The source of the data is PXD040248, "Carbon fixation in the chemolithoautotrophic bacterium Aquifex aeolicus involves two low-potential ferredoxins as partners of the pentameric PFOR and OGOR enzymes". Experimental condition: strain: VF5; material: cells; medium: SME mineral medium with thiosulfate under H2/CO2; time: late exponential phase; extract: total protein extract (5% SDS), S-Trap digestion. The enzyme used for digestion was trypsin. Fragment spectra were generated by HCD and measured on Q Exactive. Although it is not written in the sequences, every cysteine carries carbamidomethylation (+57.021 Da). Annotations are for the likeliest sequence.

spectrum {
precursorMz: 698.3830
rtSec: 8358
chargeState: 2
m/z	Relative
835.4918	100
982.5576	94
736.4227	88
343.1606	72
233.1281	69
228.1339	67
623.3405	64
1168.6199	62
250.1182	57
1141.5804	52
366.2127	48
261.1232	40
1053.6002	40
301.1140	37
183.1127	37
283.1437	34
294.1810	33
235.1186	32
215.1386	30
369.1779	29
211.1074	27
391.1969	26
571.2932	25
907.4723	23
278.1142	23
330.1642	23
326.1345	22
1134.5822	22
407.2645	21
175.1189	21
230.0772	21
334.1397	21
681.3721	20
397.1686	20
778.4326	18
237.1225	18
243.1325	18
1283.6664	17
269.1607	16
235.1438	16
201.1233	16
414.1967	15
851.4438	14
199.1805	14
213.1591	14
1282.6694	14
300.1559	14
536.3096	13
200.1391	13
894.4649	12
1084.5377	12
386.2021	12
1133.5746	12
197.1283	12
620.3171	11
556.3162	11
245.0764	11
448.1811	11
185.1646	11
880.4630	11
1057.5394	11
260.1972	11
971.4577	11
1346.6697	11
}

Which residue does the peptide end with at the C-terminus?
Lysine, i.e. K.

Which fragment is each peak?
294.1810 y2 +FK, 407.2645 y3 +L, 536.3096 y4 +E, 623.3405 y5 +S, 736.4227 y6 +I, 835.4918 y7 +V, 982.5576 y8 +F, 1053.6002 y9 +A, 1168.6199 y10 +D, 1282.6694 y11 +N, 228.1339 b2 +LN, 343.1606 b3 +D, 414.1967 b4 +A, 211.1074 b2-NH3, 326.1345 b3-NH3, 397.1686 b4-NH3, 200.1391 a2, 386.2021 a4, 183.1127 internal-IS-H2O, 185.1646 internal-VI-CO, 201.1233 internal-IS, 213.1591 internal-VI, 215.1386 internal-EL-CO, 230.0772 internal-ND, 243.1325 internal-EL, 301.1140 internal-NDA, 330.1642 internal-ISE, 334.1397 internal-DAF, 448.1811 internal-NDAF, 1283.6664 y11 isotope

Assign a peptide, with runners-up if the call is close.
LNDAFVISELFK
Confidence: high
Alternative assignments: -